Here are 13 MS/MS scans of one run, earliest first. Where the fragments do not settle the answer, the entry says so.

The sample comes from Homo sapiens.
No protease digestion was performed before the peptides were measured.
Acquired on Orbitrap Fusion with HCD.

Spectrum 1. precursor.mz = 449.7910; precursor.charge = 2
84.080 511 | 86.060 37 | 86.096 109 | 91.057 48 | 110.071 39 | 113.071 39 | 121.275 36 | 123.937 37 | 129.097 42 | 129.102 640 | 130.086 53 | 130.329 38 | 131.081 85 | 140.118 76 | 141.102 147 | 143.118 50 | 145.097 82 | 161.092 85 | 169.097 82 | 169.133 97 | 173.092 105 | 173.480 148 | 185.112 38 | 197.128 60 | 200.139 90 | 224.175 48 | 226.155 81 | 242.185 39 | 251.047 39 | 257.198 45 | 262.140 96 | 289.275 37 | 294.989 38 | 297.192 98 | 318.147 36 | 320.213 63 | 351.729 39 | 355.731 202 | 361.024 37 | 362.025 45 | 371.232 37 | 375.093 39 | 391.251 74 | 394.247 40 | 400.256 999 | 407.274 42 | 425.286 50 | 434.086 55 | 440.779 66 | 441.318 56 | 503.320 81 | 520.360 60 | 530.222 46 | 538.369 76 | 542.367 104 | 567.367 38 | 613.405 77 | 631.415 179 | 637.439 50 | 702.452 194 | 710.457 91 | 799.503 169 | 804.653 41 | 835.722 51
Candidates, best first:
1. VPAKKITAA (fairly confident, 95%)
Mods: none
Elemental formula: C41H75N11O11
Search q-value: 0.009
Precursor neutral mass: 897.567 Da
Marked peaks: y8^2+ (400.256), Imm-K-NH3 (84.080), y7 (702.452), y6 (631.415), y8 (799.503), Imm-L/I (86.096), int PAK (297.192), a2 (169.133), y3 (262.140), y2 (161.092), y5 (503.320), y6-H2O (613.405), int PAKKI (538.369), y8-H2O^2+ (391.251), b2 (197.128), int AKKI (441.318), int PAKK (425.286), b6 (637.439), y7^2+ (351.729)

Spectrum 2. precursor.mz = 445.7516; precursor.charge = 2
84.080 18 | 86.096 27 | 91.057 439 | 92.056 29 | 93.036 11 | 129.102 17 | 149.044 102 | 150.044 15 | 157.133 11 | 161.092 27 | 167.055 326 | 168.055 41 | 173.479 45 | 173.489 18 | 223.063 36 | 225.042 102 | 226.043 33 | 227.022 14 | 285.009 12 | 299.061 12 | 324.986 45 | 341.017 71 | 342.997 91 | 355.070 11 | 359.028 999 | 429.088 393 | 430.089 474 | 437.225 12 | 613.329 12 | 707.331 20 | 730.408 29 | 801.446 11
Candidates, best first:
1. KSTNVTVAA (tentative, 50%)
Precursor neutral mass: 889.489 Da
Marked peaks: b7 (730.408), y2 (161.092), Imm-K-NH3 (84.080), b6-H2O (613.329), b8 (801.446)

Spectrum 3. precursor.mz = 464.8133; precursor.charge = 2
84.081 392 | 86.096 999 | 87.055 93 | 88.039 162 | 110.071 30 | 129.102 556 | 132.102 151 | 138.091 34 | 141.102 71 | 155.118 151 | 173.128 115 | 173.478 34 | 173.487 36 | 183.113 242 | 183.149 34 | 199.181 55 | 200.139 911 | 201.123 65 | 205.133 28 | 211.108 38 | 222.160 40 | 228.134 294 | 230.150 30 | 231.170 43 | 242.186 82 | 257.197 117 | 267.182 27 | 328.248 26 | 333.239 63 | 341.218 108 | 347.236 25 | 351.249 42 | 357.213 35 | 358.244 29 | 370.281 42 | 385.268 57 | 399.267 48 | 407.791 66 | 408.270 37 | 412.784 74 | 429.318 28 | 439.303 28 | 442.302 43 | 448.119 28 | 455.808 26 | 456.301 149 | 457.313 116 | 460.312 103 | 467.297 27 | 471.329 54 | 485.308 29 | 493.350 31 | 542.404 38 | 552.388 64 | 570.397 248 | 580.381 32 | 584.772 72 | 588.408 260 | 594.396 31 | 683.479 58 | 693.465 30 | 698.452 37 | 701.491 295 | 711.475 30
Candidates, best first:
1. NLIKKTVL (fairly confident, 95%)
Mods: none
Elemental formula: C43H81N11O11
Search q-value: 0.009
Precursor neutral mass: 927.612 Da
Marked peaks: Imm-L/I (86.096), a2 (200.139), Imm-K-NH3 (84.081), y6 (701.491), b2 (228.134), y5 (588.408), y5-H2O (570.397), int TV-H2O (183.113), y1 (132.102), prec-NH3^2+ (456.301), int KK (257.197), int KKTV (457.313), int TV-CO (173.128), b3 (341.218), y4 (460.312), a1 (87.055), int IK (242.186), y7^2+ (407.791), int TV (201.123), y6-H2O (683.479), int IKKT (471.329), b7^2+ (399.267), y2 (231.170), y4-H2O (442.302), y6^2+ (351.249), int IKK (370.281), b2-NH3 (211.108), b6 (698.452), b5-NH3 (580.381), int KT (230.150), int KKT (358.244), prec-H2O^2+ (455.808)

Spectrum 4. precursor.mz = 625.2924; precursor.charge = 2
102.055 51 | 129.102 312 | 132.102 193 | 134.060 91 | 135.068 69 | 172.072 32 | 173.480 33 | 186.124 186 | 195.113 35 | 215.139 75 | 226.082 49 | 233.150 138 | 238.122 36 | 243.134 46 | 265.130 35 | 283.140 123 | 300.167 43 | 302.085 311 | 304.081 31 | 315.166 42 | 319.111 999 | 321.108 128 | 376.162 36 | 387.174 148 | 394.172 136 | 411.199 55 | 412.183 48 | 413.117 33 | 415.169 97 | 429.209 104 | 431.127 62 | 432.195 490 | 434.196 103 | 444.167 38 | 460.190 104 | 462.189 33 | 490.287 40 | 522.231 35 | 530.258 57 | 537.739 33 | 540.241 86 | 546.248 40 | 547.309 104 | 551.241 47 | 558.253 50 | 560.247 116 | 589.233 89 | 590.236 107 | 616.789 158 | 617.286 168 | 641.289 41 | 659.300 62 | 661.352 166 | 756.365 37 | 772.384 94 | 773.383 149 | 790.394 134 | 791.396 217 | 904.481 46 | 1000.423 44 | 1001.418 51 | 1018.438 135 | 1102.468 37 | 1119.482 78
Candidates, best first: no peptide assigned
Precursor neutral mass: 1248.570 Da

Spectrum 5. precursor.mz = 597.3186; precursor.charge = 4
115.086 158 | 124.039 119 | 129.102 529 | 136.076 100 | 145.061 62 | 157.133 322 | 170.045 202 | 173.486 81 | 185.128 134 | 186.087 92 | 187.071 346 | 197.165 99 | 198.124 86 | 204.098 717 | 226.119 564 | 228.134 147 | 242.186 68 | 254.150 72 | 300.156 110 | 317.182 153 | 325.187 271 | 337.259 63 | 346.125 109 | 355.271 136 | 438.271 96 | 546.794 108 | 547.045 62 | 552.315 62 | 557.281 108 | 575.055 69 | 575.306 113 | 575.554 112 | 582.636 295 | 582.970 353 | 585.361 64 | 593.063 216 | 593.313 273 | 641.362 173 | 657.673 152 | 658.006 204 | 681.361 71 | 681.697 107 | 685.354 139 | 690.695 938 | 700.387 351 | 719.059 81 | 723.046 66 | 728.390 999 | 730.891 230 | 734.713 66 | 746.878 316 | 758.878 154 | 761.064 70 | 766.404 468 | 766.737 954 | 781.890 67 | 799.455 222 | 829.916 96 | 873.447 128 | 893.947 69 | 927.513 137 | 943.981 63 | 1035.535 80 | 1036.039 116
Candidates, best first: no confident match
Precursor neutral mass: 2385.245 Da

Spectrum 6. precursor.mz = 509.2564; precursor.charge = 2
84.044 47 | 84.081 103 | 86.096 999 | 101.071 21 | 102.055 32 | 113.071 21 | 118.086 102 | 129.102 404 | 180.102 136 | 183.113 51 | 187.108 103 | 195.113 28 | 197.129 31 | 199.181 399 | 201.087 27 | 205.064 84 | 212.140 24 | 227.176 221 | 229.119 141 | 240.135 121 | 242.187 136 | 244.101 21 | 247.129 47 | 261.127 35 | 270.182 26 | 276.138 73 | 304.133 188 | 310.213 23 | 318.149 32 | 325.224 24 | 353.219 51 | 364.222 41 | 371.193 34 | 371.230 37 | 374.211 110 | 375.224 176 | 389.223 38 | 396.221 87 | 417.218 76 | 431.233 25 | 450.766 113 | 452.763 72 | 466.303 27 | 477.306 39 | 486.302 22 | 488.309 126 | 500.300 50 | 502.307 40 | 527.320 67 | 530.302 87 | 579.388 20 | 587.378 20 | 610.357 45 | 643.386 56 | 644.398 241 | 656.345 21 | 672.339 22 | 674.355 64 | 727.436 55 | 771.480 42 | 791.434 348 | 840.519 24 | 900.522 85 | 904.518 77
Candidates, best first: no peptide assigned
Precursor neutral mass: 1016.498 Da
Part of the spectrum fits: ILM[+15.9949]GVLKEV, 2+, precursor 509.30. Ions: y1 (118.086), b2 (227.176), y2 (247.129), b3 (374.211), y3 (375.224), b4 (431.233), y4 (488.309), b5 (530.302), y5 (587.378), b6 (643.386), y6 (644.398), b7 (771.480), y7 (791.434), b8 (900.522), y8 (904.518)

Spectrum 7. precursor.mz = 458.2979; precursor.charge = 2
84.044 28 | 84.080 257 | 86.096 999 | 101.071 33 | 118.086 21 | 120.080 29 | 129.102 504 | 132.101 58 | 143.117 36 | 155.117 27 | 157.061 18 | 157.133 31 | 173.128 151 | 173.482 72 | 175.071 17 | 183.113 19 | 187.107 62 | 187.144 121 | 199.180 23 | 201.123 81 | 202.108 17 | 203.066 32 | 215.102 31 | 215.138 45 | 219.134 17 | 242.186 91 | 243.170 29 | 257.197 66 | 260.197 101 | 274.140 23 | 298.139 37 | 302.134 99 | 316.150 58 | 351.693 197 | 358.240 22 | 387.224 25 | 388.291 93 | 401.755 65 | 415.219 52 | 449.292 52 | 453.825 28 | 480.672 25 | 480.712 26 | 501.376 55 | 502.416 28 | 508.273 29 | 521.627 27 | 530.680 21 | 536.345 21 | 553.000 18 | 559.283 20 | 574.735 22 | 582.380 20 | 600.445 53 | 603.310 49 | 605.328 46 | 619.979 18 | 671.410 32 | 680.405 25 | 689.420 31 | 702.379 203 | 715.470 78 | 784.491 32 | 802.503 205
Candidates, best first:
1. LSDVLKKL (confident, 99%)
Mods: none
Elemental formula: C42H78N10O12
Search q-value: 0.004
Precursor neutral mass: 914.581 Da
Marked peaks: Imm-L/I (86.096), Imm-K-NH3 (84.080), y7 (802.503), a2 (173.128), y2 (260.197), int SDV (302.134), y3 (388.291), y2-H2O (242.186), b2 (201.123), y6 (715.470), int KK (257.197), y7^2+ (401.755), int DV-CO (187.107), y1 (132.101), b3 (316.150), y4 (501.376), y5 (600.445), b4 (415.219), prec-H2O^2+ (449.292), b3-H2O (298.139), int SD (203.066), b7 (784.491), int DV (215.102), y2-NH3 (243.170), a4 (387.224), y6^2+ (358.240), b2-H2O (183.113), int SD-CO (175.071)

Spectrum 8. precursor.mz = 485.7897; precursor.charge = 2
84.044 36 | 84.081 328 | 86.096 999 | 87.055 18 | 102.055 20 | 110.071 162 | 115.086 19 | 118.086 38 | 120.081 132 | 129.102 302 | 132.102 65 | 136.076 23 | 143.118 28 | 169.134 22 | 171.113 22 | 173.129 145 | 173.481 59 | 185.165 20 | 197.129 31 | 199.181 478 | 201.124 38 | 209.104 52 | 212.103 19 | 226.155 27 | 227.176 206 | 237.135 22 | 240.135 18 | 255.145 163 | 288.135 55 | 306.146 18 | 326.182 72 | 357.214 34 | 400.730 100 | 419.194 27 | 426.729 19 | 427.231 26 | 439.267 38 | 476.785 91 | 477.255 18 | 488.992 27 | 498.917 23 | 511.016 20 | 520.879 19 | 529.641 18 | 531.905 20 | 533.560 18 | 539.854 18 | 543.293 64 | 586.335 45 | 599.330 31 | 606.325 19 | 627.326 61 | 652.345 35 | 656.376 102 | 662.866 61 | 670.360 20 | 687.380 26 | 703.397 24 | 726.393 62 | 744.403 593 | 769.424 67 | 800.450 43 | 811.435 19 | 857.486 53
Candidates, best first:
1. LIGTFIAHV (confident, 99%)
Mods: none
Elemental formula: C47H75N11O11
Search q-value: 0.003
Precursor neutral mass: 969.565 Da
Marked peaks: Imm-L/I (86.096), y7 (744.403), a2 (199.181), b2 (227.176), y2 (255.145), Imm-H (110.071), Imm-F (120.081), prec-H2O^2+ (476.785), y3 (326.182), y7-H2O (726.393), int GTF-H2O (288.135), y8 (857.486), int AH (209.104), y5 (586.335), y4 (439.267), y1 (118.086), int IG-CO (143.118), y6 (687.380), y2-H2O (237.135), int IG (171.113), int GTF (306.146)
Likely also present: KLWDIPNSKEIL, 3+, precursor 485.95. Ions: y1 (132.102), b4 (543.293), b5 (656.376), y6 (703.397), y7 (800.450)

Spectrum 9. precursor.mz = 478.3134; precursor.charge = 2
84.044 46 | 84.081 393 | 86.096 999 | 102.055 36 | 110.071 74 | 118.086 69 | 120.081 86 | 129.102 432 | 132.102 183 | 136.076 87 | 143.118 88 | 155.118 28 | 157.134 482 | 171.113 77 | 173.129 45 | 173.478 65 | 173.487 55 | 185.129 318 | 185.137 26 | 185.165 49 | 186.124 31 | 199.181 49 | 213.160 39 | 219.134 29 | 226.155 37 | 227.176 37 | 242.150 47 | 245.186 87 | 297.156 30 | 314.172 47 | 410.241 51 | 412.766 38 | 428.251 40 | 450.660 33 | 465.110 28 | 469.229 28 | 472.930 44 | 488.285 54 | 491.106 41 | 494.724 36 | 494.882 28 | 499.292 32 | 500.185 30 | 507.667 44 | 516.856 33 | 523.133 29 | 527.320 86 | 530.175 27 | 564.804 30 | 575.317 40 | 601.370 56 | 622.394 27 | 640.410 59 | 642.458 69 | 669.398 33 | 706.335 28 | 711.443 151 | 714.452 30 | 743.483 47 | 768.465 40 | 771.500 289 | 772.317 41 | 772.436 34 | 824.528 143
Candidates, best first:
1. KLGEVLALL (fairly confident, 95%)
Mods: none
Elemental formula: C45H82N10O12
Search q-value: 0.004
Precursor neutral mass: 954.612 Da
Marked peaks: Imm-L/I (86.096), Imm-K-NH3 (84.081), y1 (132.102), b7 (711.443), b8 (824.528), y2 (245.186), b5 (527.320), b6 (640.410), b4-H2O (410.241), Imm-E-H2O (84.044), b4 (428.251), b8^2+ (412.766), y2-H2O (227.176), Imm-E (102.055), b6-H2O (622.394)

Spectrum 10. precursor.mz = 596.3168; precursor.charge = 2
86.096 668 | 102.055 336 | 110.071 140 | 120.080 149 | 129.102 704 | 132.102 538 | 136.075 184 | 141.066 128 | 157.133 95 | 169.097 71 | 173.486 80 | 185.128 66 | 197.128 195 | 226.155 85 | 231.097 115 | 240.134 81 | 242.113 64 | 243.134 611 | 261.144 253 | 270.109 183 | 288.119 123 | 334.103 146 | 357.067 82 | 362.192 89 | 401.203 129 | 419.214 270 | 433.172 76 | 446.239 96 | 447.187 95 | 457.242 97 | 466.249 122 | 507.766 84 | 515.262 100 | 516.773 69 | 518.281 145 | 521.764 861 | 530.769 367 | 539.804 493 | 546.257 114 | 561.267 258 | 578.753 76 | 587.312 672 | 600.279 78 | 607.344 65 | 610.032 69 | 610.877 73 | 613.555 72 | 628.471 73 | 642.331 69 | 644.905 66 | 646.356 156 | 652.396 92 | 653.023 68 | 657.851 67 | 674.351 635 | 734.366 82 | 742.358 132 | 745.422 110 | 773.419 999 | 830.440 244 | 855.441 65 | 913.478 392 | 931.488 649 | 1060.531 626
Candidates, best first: no peptide assigned
Precursor neutral mass: 1190.619 Da

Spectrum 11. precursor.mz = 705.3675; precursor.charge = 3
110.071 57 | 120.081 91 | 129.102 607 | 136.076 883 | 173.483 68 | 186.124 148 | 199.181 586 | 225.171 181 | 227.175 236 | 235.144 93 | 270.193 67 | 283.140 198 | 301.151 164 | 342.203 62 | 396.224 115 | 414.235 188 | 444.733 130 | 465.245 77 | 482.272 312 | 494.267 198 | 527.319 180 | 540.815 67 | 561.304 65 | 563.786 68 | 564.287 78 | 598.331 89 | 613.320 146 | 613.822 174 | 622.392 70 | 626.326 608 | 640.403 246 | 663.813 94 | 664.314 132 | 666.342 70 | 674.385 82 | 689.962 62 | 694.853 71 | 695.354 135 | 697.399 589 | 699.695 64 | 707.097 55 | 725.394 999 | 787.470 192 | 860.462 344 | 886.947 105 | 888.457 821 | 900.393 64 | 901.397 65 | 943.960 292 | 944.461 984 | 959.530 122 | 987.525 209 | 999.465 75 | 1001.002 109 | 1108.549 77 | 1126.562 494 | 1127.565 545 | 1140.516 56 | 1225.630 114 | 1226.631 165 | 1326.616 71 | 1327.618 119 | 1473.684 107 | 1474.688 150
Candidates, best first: unassigned
Precursor neutral mass: 2113.081 Da

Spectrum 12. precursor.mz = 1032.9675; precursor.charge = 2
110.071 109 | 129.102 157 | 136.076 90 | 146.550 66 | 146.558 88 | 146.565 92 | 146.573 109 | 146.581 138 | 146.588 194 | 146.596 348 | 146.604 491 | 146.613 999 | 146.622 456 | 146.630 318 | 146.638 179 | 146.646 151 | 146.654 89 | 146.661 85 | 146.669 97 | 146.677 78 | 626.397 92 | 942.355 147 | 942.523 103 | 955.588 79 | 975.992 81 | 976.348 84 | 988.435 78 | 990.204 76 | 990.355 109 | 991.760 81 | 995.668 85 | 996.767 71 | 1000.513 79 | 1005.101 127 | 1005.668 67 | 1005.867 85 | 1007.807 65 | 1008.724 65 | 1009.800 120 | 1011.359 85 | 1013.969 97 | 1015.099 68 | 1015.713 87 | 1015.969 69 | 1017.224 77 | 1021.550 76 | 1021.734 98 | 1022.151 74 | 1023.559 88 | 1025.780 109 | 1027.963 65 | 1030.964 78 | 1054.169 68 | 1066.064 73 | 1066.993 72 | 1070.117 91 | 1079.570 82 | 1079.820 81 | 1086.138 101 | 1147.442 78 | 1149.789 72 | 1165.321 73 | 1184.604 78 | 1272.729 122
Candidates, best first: not identified
Precursor neutral mass: 2063.920 Da

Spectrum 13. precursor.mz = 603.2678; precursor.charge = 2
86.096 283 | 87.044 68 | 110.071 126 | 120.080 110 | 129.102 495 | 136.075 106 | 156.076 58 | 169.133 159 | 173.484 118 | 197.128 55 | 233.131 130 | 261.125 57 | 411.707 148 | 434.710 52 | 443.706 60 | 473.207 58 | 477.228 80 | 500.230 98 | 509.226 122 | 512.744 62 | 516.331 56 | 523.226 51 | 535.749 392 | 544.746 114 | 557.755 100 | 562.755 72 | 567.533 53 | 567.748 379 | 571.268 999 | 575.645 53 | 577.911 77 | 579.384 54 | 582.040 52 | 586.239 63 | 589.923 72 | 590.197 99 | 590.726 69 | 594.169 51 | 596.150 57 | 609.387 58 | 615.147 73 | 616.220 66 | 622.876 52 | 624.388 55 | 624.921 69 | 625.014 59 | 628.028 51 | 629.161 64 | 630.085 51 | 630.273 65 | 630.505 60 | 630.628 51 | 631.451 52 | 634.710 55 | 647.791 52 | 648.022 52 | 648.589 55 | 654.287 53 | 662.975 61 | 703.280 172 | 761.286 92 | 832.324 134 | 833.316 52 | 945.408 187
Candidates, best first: no reliable match
Precursor neutral mass: 1204.521 Da